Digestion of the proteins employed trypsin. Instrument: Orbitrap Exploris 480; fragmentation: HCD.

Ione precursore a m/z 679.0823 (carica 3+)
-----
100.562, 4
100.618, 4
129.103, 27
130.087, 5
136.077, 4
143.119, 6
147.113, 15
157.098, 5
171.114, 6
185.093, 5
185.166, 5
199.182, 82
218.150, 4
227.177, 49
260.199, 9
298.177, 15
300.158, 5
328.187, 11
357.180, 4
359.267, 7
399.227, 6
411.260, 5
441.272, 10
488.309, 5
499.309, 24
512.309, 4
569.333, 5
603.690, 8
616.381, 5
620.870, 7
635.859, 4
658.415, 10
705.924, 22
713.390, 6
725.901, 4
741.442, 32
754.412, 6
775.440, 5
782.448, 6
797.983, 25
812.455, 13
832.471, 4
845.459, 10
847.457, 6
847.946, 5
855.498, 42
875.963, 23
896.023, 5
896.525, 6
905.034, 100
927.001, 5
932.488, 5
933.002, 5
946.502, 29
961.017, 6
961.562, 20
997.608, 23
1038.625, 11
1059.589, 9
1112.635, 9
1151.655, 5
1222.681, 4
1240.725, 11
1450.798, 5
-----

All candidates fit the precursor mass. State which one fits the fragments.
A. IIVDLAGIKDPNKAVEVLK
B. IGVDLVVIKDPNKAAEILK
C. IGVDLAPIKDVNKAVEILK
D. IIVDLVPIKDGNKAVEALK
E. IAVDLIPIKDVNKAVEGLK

(A)

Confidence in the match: confident, 99%
Marked peaks: 129.103 [y1-H2O], 130.087 [y1-NH3], 143.119 [int GI-CO], 147.113 [y1], 171.114 [int GI], 199.182 [a2], 227.177 [b2], 260.199 [y2], 300.158 [int DLA], 328.187 [int IVD], 357.180 [int DLAG], 359.267 [y3], 399.227 [int VDLA], 441.272 [b4], 488.309 [y4], 499.309 [y9++], 603.690 [y17+++], 620.870 [y11++], 658.415 [y6], 705.924 [y13++], 741.442 [y14++], 797.983 [y15++], 855.498 [y16++], 896.023 [y17-H2O++], 896.525 [y17-NH3++], 905.034 [y17++], 997.608 [y9], 1038.625 [b10], 1112.635 [y10], 1240.725 [y11]